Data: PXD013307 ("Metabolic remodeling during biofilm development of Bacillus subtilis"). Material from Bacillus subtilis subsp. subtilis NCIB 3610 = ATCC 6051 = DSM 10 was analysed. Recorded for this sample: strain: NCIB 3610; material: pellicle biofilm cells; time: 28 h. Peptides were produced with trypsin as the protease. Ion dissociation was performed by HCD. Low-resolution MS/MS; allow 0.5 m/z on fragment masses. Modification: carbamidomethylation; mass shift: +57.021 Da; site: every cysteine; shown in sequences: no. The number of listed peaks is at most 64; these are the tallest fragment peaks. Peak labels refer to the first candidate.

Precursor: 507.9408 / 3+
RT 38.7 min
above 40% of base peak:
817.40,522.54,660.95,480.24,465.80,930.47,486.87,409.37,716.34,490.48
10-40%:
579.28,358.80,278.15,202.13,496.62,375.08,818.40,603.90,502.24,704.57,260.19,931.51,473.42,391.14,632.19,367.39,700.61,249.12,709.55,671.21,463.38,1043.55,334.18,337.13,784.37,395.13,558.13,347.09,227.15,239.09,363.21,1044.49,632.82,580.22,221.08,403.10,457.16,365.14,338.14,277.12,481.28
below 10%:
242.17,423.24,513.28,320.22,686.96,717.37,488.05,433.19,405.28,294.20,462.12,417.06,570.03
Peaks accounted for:
* 260.19 = y(2) +LK
* 423.24 = y(3) +Y
* 480.24 = y(4) +G
* 579.28 = y(5) +V
* 716.34 = y(6) +H
* 358.80 = y(6) 2+
* 817.40 = y(7) +T
* 409.37 = y(7) 2+
* 930.47 = y(8) +I
* 465.80 = y(8) 2+
* 1043.55 = y(9) +L
* 522.54 = y(9) 2+
* 603.90 = y(10) 2+ +Y
* 632.82 = y(11) 2+ +G
* 660.95 = y(12) 2+ +G
* 704.57 = y(13) 2+ +S
* 202.13 = b(2) +NS
* 242.17 = y(2)-H2O
* 462.12 = b(5)-NH3
* 481.28 = y(4) iso1
* 580.22 = y(5) iso1
* 717.37 = y(6) iso1
* 818.40 = y(7) iso1
* 931.51 = y(8) iso1
* 1044.49 = y(9) iso1
Peptide candidates:
1. NSGGYLITHVGYLK, probability 99%
Mods: none | Bonds covered: 12 of 13 | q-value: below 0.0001 | Protein: SPbeta prophage-derived uncharacterized protein YopA (yopA, O31937) | Residues: 175-188 | Protein's organism: Bacillus subtilis | Order taken from the database: L13-K14